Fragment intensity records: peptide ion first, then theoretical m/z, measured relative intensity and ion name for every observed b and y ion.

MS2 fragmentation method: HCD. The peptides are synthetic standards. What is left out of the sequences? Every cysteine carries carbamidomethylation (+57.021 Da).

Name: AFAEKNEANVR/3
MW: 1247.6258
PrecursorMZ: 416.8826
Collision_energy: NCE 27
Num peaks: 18
175.119 5 y(1)
219.113 21 b(2)
274.187 4 y(2)
290.150 1 b(3)
388.230 13 y(3)
395.690 1 b(7)^2
415.728 39 y(7)^2
419.193 1 b(4)
459.267 16 y(4)
480.249 15 y(8)^2
515.767 100 y(9)^2
588.310 16 y(5)
589.302 29 y(10)^2
661.330 1 b(6)
702.353 45 y(6)
790.373 2 b(7)
830.448 12 y(7)
959.490 2 y(8)

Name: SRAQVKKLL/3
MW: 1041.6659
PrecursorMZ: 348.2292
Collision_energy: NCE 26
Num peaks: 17
132.102 53 y(1)
222.122 7 b(4)^2
244.140 12 b(2)
245.186 8 y(2)
300.726 7 y(5)^2
315.178 15 b(3)
335.703 3 b(6)^2
373.281 20 y(3)
399.751 92 b(7)^2
443.236 72 b(4)
456.293 100 b(8)^2
478.324 2 y(8)^2
501.376 30 y(4)
542.305 35 b(5)
600.444 7 y(5)
670.399 84 b(6)
798.494 6 b(7)

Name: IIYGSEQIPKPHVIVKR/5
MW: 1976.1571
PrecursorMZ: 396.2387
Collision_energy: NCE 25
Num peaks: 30
175.119 11 y(1)
227.175 25 b(2)
258.187 5 y(4)^2
303.214 3 y(2)
307.721 10 y(5)^2
358.570 61 y(9)^3
376.250 7 y(6)^2
390.239 4 b(3)
396.264 12 y(10)^3
402.282 16 y(3)
424.777 63 y(7)^2
438.950 5 y(11)^3
447.260 5 b(4)
481.965 7 y(12)^3
488.273 6 b(13)^3
488.824 11 y(8)^2
510.975 18 y(13)^3
515.366 23 y(4)
529.982 48 y(14)^3
534.292 2 b(5)
537.351 100 y(9)^2
584.337 10 y(15)^3
593.893 17 y(10)^2
614.435 12 y(5)
657.922 7 y(11)^2
722.443 4 y(12)^2
751.494 2 y(6)
794.470 3 y(14)^2
848.547 19 y(7)
1073.694 3 y(9)

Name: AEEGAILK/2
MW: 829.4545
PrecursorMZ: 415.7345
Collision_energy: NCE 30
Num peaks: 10
147.113 35 y(1)
201.087 58 b(2)
260.197 63 y(2)
330.130 8 b(3)
373.281 17 y(3)
387.151 3 b(4)
444.318 9 y(4)
501.340 45 y(5)
630.382 100 y(6)
759.425 20 y(7)

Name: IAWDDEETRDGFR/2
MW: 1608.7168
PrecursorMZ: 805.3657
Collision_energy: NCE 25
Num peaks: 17
175.119 25 y(1)
185.128 3 b(2)
376.196 8 y(6)^2
379.209 100 y(3)
440.717 8 y(7)^2
494.236 8 y(4)
505.239 67 y(8)^2
562.752 90 y(9)^2
601.262 3 b(5)
620.265 9 y(10)^2
713.305 20 y(11)^2
748.824 15 y(12)^2
751.385 14 y(6)
880.427 3 y(7)
1009.470 4 y(8)
1231.523 80 b(10)
1435.612 11 b(12)

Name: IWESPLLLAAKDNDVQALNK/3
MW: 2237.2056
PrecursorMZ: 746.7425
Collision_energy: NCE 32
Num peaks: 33
147.113 11 y(1)
261.156 46 y(2)
300.171 100 b(2)
374.240 21 y(3)
429.213 20 b(3)
445.277 23 y(4)
516.245 7 b(4)
572.801 4 y(10)^2
573.336 16 y(5)
608.320 6 y(11)^2
613.298 2 b(5)
643.839 11 y(12)^2
672.404 20 y(6)
700.381 15 y(13)^2
726.382 9 b(6)
726.398 9 b(13)^2
756.923 16 y(14)^2
783.912 6 b(14)^2
787.431 3 y(7)
813.465 4 y(15)^2
839.466 7 b(7)
861.991 62 y(16)^2
897.475 6 b(16)^2
901.474 14 y(8)
905.507 55 y(17)^2
970.028 88 y(18)^2
1016.501 28 y(9)
1063.068 28 y(19)^2
1144.596 25 y(10)
1215.633 39 y(11)
1286.670 41 y(12)
1399.754 20 y(13)
1512.838 2 y(14)

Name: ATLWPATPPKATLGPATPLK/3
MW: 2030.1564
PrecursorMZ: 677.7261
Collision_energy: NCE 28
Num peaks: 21
147.113 3 y(1)
173.092 4 b(2)
260.197 1 y(2)
286.176 4 b(3)
342.208 1 y(7)^2
357.250 7 y(3)
472.255 12 b(4)
569.308 1 b(5)
597.366 1 y(12)^2
626.387 3 y(6)
645.893 30 y(13)^2
683.409 5 y(7)
696.417 8 y(14)^2
731.935 3 y(15)^2
780.461 100 y(16)^2
873.501 15 y(17)^2
897.540 1 y(9)
930.043 5 y(18)^2
968.578 1 y(10)
1193.725 2 y(12)
1290.778 4 y(13)

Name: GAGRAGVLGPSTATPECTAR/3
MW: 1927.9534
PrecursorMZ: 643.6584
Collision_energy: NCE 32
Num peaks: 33
129.066 1 b(2)
175.119 6 y(1)
186.087 1 b(3)
207.116 1 b(5)^2
246.156 2 y(2)
285.161 1 b(7)^2
342.188 2 b(4)
347.204 1 y(3)
367.169 34 y(6)^2
370.214 4 b(9)^2
417.692 7 y(7)^2
418.741 4 b(10)^2
462.257 3 b(11)^2
470.247 3 b(6)
507.234 8 y(4)
512.780 3 b(12)^2
548.299 1 b(13)^2
569.315 19 b(7)
595.777 3 y(11)^2
598.823 3 b(14)^2
636.277 8 y(5)
682.399 33 b(8)
733.330 100 y(6)
739.421 48 b(9)
834.377 36 y(7)
905.415 19 y(8)
923.506 5 b(11)
1006.462 8 y(9)
1024.553 3 b(12)
1093.494 6 y(10)
1095.591 4 b(13)
1190.547 2 y(11)
1196.638 3 b(14)

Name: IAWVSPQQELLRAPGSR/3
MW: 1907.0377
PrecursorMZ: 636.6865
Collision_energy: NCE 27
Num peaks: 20
160.090 1 y(3)^2
175.119 1 y(1)
185.128 8 b(2)
322.185 1 y(6)^2
371.208 16 b(3)
378.727 1 y(7)^2
416.225 1 y(4)
435.269 1 y(8)^2
470.276 4 b(4)
487.262 1 y(5)
499.791 1 y(9)^2
557.308 1 b(5)
563.820 1 y(10)^2
627.849 1 y(11)^2
676.376 41 y(12)^2
719.892 100 y(13)^2
769.426 49 y(14)^2
862.466 28 y(15)^2
869.532 1 y(8)
897.984 11 y(16)^2

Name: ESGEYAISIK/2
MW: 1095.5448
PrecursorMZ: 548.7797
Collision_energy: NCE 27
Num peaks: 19
147.113 19 y(1)
217.082 11 b(2)
260.197 10 y(2)
274.103 6 b(3)
347.229 72 y(3)
347.710 6 y(6)^2
403.146 3 b(4)
412.232 1 y(7)^2
440.742 3 y(8)^2
460.313 40 y(4)
484.258 4 y(9)^2
531.350 79 y(5)
566.209 1 b(5)
637.246 2 b(6)
694.413 100 y(6)
750.330 1 b(7)
823.456 8 y(7)
880.477 41 y(8)
967.509 9 y(9)

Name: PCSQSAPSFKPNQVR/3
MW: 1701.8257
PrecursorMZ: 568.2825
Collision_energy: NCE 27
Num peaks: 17
175.119 6 y(1)
258.091 32 b(2)
307.174 7 y(5)^2
345.123 7 b(3)
473.181 5 b(4)
536.799 30 y(9)^2
560.213 5 b(5)
613.342 66 y(5)
615.833 15 y(11)^2
631.250 9 b(6)
679.862 13 y(12)^2
715.330 6 b(13)^2
723.378 100 y(13)^2
741.437 7 y(6)
803.394 58 y(14)^2
962.404 7 b(9)
1072.590 6 y(9)

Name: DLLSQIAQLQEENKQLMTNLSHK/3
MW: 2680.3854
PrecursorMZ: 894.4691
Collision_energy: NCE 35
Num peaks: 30
147.113 3 y(1)
229.118 100 b(2)
284.172 22 y(2)
342.202 37 b(3)
371.204 23 y(3)
429.234 13 b(4)
484.288 7 y(4)
557.293 10 b(5)
598.331 11 y(5)
600.332 2 y(10)^2
657.353 3 y(11)^2
670.377 6 b(6)
699.378 18 y(6)
721.875 1 y(12)^2
741.414 1 b(7)
786.396 4 y(13)^2
830.419 22 y(7)
850.425 7 y(14)^2
906.967 18 y(15)^2
943.503 16 y(8)
970.997 10 y(16)^2
1006.515 47 y(17)^2
1063.057 24 y(18)^2
1071.562 12 y(9)
1127.086 6 y(19)^2
1170.602 23 y(20)^2
1199.656 4 y(10)
1227.145 4 y(21)^2
1313.699 5 y(11)
1442.742 3 y(12)

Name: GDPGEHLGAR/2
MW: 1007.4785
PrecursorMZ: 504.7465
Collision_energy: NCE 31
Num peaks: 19
173.056 1 b(2)
175.119 3 y(1)
246.156 1 y(2)
270.108 1 b(3)
277.164 5 y(5)^2
303.178 7 y(3)
327.130 1 b(4)
341.685 2 y(6)^2
370.196 5 y(7)^2
416.262 7 y(4)
418.722 100 y(8)^2
456.173 1 b(5)
476.236 1 y(9)^2
553.320 10 y(5)
593.231 1 b(6)
682.363 3 y(6)
706.315 1 b(7)
739.385 9 y(7)
836.437 5 y(8)

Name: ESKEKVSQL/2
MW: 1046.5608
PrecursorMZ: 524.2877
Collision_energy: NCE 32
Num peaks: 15
132.102 41 y(1)
217.082 20 b(2)
260.160 36 y(2)
347.193 37 y(3)
394.711 21 b(7)^2
416.250 53 y(7)^2
458.740 75 b(8)^2
459.766 90 y(8)^2
474.219 28 b(4)
574.356 53 y(5)
701.383 32 b(6)
703.398 100 y(6)
788.415 37 b(7)
831.493 43 y(7)
916.473 29 b(8)